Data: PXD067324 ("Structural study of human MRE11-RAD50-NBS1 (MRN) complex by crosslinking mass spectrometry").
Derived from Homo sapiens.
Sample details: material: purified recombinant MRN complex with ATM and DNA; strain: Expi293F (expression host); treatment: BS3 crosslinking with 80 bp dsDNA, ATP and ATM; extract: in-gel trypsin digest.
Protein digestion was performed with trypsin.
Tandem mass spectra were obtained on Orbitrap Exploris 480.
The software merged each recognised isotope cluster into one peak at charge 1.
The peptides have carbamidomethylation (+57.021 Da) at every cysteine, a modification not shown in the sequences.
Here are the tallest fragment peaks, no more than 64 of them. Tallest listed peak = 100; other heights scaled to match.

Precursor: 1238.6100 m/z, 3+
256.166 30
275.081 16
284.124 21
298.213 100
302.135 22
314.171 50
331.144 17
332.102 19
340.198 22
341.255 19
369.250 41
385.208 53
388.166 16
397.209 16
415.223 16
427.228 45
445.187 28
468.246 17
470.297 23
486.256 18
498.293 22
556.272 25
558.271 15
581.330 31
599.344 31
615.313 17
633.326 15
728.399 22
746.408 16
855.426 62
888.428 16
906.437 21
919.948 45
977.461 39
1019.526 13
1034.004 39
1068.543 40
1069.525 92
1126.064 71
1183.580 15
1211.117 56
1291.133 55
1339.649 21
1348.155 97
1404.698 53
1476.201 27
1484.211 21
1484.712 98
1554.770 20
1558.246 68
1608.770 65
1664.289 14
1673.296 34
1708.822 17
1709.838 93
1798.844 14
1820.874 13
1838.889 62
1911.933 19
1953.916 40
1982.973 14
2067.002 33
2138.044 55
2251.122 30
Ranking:
- LALAETFCLNCGIIALDEPTTNLDRENIESLAH (firm)
PTMs: only the fixed ones | Chemical formula: C159H257N43O55S2 | Calculated mass: 3712.8077 Da | Precursor error: +0.1 ppm | Matched intensity: 91% | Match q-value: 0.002 | Species: Homo sapiens | Observed mass: 3712.808 Da | Cleavage: one end was not made by the enzyme
Matched peaks:
- b3, 298.213
- y26²⁺, 1484.712
- y24²⁺, 1348.155
- y15, 1709.838
- y19²⁺, 1069.525
- y20²⁺, 1126.064
- y27²⁺, 1558.246
- y28²⁺, 1608.770
- y16, 1838.889
- y15²⁺, 855.426
- y22²⁺, 1211.117
- y23²⁺, 1291.133
- y19, 2138.044
- int ALAE, 385.208
- y25²⁺, 1404.698
- int LAE, 314.171
- y4, 427.228
- y16²⁺, 919.948
- b4, 369.250
- y17, 1953.916
- y9, 1068.543
- y18²⁺, 1034.004
- y17²⁺, 977.461
- y29²⁺, 1673.296
- y18, 2067.002
- b6, 599.344
- b6-H2O, 581.330
- int ALA, 256.166
- y20, 2251.122
- int LNCG, 445.187
- y26-NH3²⁺, 1476.201
- y5, 556.272
- a5, 470.297
- int AET, 302.135
- y3, 340.198
- b5, 498.293
- b7-H2O, 728.399
- b8, 906.437
- y24-NH3²⁺, 1339.649
- int AET-H2O, 284.124
- int NCG, 332.102
- a4, 341.255
- int CGI, 331.144
- y30²⁺, 1708.822
- b7, 746.408
- int NC, 275.081
- int CLN, 388.166
- b8-H2O, 888.428
- y10, 1183.580
- y29-H2O²⁺, 1664.289
- y16-H2O, 1820.874
- b9, 1019.526